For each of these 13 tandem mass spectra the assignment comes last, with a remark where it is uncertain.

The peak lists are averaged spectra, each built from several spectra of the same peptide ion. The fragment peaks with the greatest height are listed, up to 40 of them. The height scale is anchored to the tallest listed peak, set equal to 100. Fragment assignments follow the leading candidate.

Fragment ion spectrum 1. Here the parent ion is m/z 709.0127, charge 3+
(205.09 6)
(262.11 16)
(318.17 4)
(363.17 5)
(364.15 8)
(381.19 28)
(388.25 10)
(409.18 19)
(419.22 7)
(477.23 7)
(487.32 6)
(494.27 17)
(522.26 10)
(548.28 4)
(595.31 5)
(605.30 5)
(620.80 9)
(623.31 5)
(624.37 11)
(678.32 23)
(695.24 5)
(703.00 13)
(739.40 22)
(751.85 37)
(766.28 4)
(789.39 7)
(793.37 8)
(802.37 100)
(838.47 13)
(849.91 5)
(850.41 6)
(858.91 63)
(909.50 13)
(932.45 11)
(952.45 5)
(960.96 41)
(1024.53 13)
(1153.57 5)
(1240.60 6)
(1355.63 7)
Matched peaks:
ion	m/z
b2	205.09
b3	262.11
internal-GFI	318.17
internal-TFD	364.15
a4	381.19
y3	388.25
b4	409.18
internal-GFIT	419.22
internal-ITFD	477.23
y4	487.32
a5	494.27
b5	522.26
a6	595.31
b6-H2O	605.30
y11²⁺	620.80
b6	623.31
y5	624.37
y12²⁺	678.32
precursor-H2O³⁺	703.00
y6	739.40
y13²⁺	751.85
y14-H2O²⁺	793.37
y14²⁺	802.37
y7	838.47
y15-H2O²⁺	849.91
y15-H2O²⁺ M+1	850.41
y15²⁺	858.91
y8	909.50
y16²⁺	932.45
y17²⁺	960.96
y9	1024.53
y10	1153.57
y11	1240.60
y12	1355.63
Candidate: GFGFITFDSEDAVDHVLQK
Match confidence: 0.99
Competing matches: none in contention
Explained intensity: 95%
Stretches of unproven order: G1-F2, L17-K19

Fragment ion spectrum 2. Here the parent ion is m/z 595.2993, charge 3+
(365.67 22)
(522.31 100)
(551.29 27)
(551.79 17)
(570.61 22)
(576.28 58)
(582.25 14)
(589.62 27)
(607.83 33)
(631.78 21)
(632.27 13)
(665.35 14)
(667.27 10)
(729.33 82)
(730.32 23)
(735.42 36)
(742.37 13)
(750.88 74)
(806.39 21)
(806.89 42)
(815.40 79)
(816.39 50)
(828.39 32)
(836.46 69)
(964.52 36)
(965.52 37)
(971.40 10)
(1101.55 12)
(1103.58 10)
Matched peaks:
ion	m/z
y4	522.31
y9²⁺	551.29
y15³⁺	576.28
b11²⁺	582.25
precursor-NH3³⁺	589.62
y10²⁺	607.83
b12²⁺	631.78
y11²⁺	665.35
y6	735.42
y13-NH3²⁺	742.37
y13²⁺	750.88
y14-H2O²⁺	806.39
y14-NH3²⁺	806.89
y14²⁺	815.40
y7	836.46
y8	964.52
y8 M+1	965.52
Candidate: GPEGNDIHQTNVPHIR
Match confidence: 0.99
Competing matches: none in contention
Explained intensity: 70%
Stretches of unproven order: G4-N5, P13-R16

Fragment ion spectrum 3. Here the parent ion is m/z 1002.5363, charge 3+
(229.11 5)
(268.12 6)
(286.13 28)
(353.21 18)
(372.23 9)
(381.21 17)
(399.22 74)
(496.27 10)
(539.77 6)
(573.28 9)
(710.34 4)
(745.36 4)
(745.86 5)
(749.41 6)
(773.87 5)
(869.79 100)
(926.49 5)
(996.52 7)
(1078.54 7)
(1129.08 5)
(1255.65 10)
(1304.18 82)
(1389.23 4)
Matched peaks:
ion	m/z
b2	229.11
b3-H2O	268.12
b3	286.13
b4-H2O	381.21
b4	399.22
b5	496.27
y10²⁺	539.77
y5	573.28
y6	710.34
y15²⁺	745.36
y15²⁺ M+1	745.86
b8	749.41
y16²⁺	773.87
y29³⁺	926.49
precursor-H2O³⁺	996.52
y10	1078.54
y23²⁺	1129.08
y26²⁺	1255.65
y27²⁺	1304.18
y29²⁺	1389.23
Candidate: EVGLPPGVLNIVTGLGPDAGAPLSAHPDVDK
Match confidence: 0.90
Competing matches: none in contention
Explained intensity: 70%
Source protein: Aminoaldehyde dehydrogenase 1b (AMADH1B, G5DDC2)
Taxon: Zea mays
Stretches of unproven order: E1-V2, P6-V8, L9-L15, P17-A21, P22-A25, P27-K31

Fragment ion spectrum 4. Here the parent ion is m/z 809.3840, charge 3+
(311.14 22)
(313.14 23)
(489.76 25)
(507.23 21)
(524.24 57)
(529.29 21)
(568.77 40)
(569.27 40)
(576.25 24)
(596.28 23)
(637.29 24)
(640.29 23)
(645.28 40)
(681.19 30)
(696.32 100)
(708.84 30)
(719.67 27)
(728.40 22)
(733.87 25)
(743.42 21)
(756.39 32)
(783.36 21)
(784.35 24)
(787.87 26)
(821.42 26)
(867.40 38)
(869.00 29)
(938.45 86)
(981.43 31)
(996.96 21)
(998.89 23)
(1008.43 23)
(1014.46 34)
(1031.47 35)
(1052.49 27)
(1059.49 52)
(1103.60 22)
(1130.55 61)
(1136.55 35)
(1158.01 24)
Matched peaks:
ion	m/z
b2	311.14
y4	524.24
y10²⁺	568.77
y10²⁺ M+1	569.27
y11-NH3²⁺	640.29
y6	696.32
b6	783.36
y8	938.45
b8	1031.47
b9	1130.55
y10	1136.55
Candidate: FYPLDFTFVC(+57.02)PTEITAFSDR
Match confidence: 0.90
Competing matches: none in contention
Explained intensity: 40%
Stretches of unproven order: F1-Y2, P3-F6, T7-F8, P11-T12, E13-I14, T15-A16, F17-R20

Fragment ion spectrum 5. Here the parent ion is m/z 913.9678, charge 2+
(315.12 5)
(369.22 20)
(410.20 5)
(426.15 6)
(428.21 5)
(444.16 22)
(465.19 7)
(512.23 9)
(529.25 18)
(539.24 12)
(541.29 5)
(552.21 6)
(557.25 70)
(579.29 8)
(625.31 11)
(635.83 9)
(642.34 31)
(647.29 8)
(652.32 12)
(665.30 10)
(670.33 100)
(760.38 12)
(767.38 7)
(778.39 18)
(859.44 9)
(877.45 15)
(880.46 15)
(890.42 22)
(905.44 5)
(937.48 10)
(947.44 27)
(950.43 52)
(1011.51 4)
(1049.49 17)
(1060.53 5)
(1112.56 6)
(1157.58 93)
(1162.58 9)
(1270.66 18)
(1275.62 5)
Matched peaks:
ion	m/z
b4	315.12
b5-H2O	426.15
b5	444.16
a6	529.25
b6-H2O	539.24
b6	557.25
y10²⁺	579.29
y11²⁺	635.83
a7	642.34
b7-H2O	652.32
b7	670.33
b8	767.38
b9	880.46
y7	890.42
precursor-NH3²⁺	905.44
b10	937.48
y8	947.44
y9	1060.53
y10	1157.58
y11	1270.66
Candidate: GGAEEILPLGPLNDFER
Match confidence: 0.90
Competing matches: none in contention
Explained intensity: 68%
Stretches of unproven order: G1-E4, P11-R17

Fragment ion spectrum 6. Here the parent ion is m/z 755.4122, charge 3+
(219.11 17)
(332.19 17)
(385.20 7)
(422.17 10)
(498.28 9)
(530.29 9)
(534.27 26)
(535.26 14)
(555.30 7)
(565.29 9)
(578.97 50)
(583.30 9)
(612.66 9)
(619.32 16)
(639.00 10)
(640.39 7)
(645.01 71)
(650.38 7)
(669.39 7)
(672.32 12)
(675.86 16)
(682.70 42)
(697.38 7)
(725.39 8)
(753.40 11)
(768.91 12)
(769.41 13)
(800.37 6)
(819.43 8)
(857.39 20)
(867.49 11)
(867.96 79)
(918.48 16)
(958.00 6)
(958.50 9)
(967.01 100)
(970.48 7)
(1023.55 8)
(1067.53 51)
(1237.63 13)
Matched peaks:
ion	m/z
b2	219.11
b3	332.19
internal-PTSV	385.20
y3	422.17
internal-PTSVL	498.28
b5	530.29
y9²⁺	534.27
y4	535.26
internal-PTSVLG	555.30
internal-PTPTSV	583.30
y11²⁺	619.32
y18³⁺	645.01
y5	672.32
y12²⁺	675.86
y19³⁺	682.70
y13²⁺	725.39
y14²⁺	768.91
y14²⁺ M+1	769.41
y6	800.37
y15²⁺	819.43
y7	857.39
y16²⁺	867.96
y17²⁺	918.48
y18-H2O²⁺	958.00
y18-NH3²⁺	958.50
y18²⁺	967.01
y8	970.48
y19²⁺	1023.55
y9	1067.53
y11	1237.63
Candidate: FALPTPTSVLGLPIGQHISC(+57.02)R
Match confidence: 0.99
Competing matches: none in contention
Explained intensity: 83%
Stretches of unproven order: F1-A2, G11-L12, S19-R21

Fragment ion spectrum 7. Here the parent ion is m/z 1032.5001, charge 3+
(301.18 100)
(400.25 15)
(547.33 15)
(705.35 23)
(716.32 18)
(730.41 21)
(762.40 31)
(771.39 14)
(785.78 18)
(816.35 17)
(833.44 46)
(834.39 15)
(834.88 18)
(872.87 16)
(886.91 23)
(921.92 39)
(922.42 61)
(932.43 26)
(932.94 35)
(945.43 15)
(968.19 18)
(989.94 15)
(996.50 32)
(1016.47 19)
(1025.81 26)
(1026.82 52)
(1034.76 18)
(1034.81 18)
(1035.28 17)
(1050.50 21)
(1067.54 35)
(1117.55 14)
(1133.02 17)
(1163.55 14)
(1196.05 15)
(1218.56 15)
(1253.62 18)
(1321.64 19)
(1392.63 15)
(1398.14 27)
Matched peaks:
ion	m/z
y3	301.18
y4	400.25
y5	547.33
y7	762.40
y8	833.44
y15²⁺	834.39
y15²⁺ M+1	834.88
b18²⁺	921.92
b18²⁺ M+1	922.42
y17²⁺	932.43
y17²⁺ M+1	932.94
y18²⁺	989.94
y9	996.50
y19-H2O²⁺	1016.47
precursor-NH3³⁺	1026.82
b20²⁺	1050.50
y10	1067.54
b11	1117.55
y11	1253.62
b26²⁺	1398.14
Candidate: GPVENLADHLADPVNN(+0.98)NAWAYATNFVPGK
Match confidence: 0.35
Competing matches: GPVENLADHLADPVN(+0.98)NNAWAYATNFVPGK (confidence 0.35); GPVENLADHLADPVNNN(+0.98)AWAYATNFVPGK (confidence 0.20)
The peaks do not settle the modification site.

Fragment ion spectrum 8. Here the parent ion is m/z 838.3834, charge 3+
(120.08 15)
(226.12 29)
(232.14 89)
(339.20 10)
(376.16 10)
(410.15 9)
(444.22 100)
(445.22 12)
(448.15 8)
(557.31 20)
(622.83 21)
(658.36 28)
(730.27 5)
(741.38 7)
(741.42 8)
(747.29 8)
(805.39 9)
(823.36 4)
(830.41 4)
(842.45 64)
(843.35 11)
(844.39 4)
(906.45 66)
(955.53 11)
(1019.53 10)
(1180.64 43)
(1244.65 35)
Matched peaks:
ion	m/z
immonium F	120.08
internal-PQ	226.12
y2	232.14
internal-LM(+15.99)D	376.16
y4	444.22
y8-NH3²⁺	445.22
b4	448.15
y5	557.31
y11²⁺	622.83
y6	658.36
b7-NH3	730.27
b7	747.29
y7	805.39
y8-CH4SO	842.45
b8-NH3	843.35
y8	906.45
y9-CH4SO	955.53
y9	1019.53
y11-CH4SO	1180.64
y11	1244.65
Candidate: GNEM(+15.99)AEVLM(+15.99)DFPQLTM(+15.99)TLPDGR
Match confidence: 0.90
Competing matches: none in contention
Explained intensity: 93%
Source protein: V-type proton ATPase catalytic subunit A (P49087)
Taxon: Zea mays
Stretches of unproven order: G1-M4, A5-V7, L8-F11, P12-Q13, P19-D20, G21-R22

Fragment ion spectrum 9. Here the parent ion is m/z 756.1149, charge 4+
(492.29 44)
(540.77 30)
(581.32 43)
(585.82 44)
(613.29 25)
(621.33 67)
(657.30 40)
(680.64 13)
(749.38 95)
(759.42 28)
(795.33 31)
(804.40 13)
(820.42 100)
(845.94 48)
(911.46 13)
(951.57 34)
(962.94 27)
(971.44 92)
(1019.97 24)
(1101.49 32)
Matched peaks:
ion	m/z
y4	492.29
y9²⁺	540.77
y5	621.33
y6	749.38
y7	820.42
b16²⁺	971.44
b17²⁺	1019.97
b18²⁺	1101.49
Candidate: ELDILQTVHHNAYYEDPYAQEFGIR
Match confidence: 0.90
Competing matches: none in contention
Explained intensity: 57%
Stretches of unproven order: E1-D16, F22-R25

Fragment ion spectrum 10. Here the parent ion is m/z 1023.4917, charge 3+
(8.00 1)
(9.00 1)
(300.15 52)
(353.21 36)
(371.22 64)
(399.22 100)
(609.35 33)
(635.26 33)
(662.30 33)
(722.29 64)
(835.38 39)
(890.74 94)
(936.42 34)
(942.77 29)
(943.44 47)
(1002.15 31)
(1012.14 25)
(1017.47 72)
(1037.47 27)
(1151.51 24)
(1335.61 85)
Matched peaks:
ion	m/z
b3	300.15
a4	371.22
b4	399.22
b6	609.35
y4	635.26
y11²⁺	662.30
y5	722.29
y6	835.38
y7	936.42
y25³⁺	942.77
precursor-CH4SO³⁺	1002.15
precursor-H2O³⁺	1017.47
y8	1037.47
y9	1151.51
y23²⁺	1335.61
Candidate: ELGVPIVM(+15.99)HDYLTGGFTANTTLSHYC(+57.02)R
Match confidence: 0.90
Competing matches: none in contention
Explained intensity: 78%
Source protein: Ribulose bisphosphate carboxylase large chain (rbcL, P00874)
Taxon: Zea mays
Stretches of unproven order: E1-L2, P5-I6, V7-F16, T17-A18, H24-R27

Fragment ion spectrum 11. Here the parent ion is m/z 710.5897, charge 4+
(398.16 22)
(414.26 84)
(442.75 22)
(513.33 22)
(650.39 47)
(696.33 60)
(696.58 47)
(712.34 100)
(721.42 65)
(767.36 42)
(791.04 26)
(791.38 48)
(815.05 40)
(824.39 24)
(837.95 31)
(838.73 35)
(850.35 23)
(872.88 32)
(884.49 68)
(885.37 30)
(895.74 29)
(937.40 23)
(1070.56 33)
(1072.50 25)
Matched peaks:
ion	m/z
b5	398.16
y4	414.26
y8²⁺	442.75
y5	513.33
y6	650.39
b9	696.33
y7	721.42
y21³⁺	767.36
y22³⁺	791.04
y22³⁺ M+1	791.38
b11	824.39
y8	884.49
b19²⁺	885.37
y26³⁺	895.74
y9	1070.56
y19²⁺	1072.50
Candidate: GPN(+0.98)GAAAGVGAQHSQC(+57.02)YAAWYAHVPGLK
Match confidence: 0.90
Competing matches: none in contention
Explained intensity: 66%
Stretches of unproven order: G1-P2, N3-A5, G8-V9, G10-A11, Q12-A19, P25-K28

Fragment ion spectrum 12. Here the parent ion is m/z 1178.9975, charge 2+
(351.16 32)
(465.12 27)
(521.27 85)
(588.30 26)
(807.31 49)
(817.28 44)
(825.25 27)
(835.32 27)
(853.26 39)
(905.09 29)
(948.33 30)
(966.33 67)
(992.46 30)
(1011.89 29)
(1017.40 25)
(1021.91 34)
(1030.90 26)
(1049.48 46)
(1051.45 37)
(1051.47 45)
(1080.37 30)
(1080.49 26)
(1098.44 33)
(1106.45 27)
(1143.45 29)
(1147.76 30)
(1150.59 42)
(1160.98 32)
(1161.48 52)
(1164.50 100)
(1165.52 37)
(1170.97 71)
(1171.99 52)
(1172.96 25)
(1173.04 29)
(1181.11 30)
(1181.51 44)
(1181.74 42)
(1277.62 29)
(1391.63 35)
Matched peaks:
ion	m/z
internal-C(+57.02)GSC(+57.02)	465.12
y4	521.27
b8-H2O	817.28
b9-H2O	948.33
b9	966.33
y9	992.46
y10	1049.48
b10	1080.37
y11	1164.50
y11 M+1	1165.52
y13	1391.63
Candidate: EGIC(+57.02)GSC(+57.02)AMNIDGDN(+0.98)GLAC(+57.02)LTK
Match confidence: 0.90
Competing matches: none in contention
Explained intensity: 34%
Stretches of unproven order: E1-M9, D14-A18, C19-K22

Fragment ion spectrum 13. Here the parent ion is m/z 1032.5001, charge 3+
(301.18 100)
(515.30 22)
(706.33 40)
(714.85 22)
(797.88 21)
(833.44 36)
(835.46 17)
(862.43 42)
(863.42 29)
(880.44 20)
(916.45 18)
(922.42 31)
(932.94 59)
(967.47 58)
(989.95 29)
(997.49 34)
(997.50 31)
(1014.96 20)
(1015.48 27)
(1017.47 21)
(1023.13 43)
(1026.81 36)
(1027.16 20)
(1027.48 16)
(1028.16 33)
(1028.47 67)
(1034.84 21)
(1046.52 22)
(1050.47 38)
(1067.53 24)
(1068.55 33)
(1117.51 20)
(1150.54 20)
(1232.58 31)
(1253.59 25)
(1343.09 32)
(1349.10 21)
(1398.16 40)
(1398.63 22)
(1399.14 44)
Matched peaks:
ion	m/z
y3	301.18
b14-NH3²⁺	706.33
b14²⁺	714.85
y8	833.44
y18²⁺	989.95
b19²⁺	1014.96
b19²⁺ M+1	1015.48
precursor-NH3³⁺	1026.81
precursor-NH3³⁺ M+1	1027.16
precursor-NH3³⁺ M+2	1027.48
b10	1046.52
b20²⁺	1050.47
y10	1067.53
y21²⁺	1150.54
b12	1232.58
y11	1253.59
b26²⁺	1398.16
Candidate: GPVENLADHLADPVNNN(+0.98)AWAYATNFVPGK
Match confidence: 0.35
Competing matches: GPVENLADHLADPVNN(+0.98)NAWAYATNFVPGK (confidence 0.30); GPVENLADHLADPVN(+0.98)NNAWAYATNFVPGK (confidence 0.25)
The peaks do not settle the modification site.

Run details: Sample source (organism): Zea mays. These are CID spectra.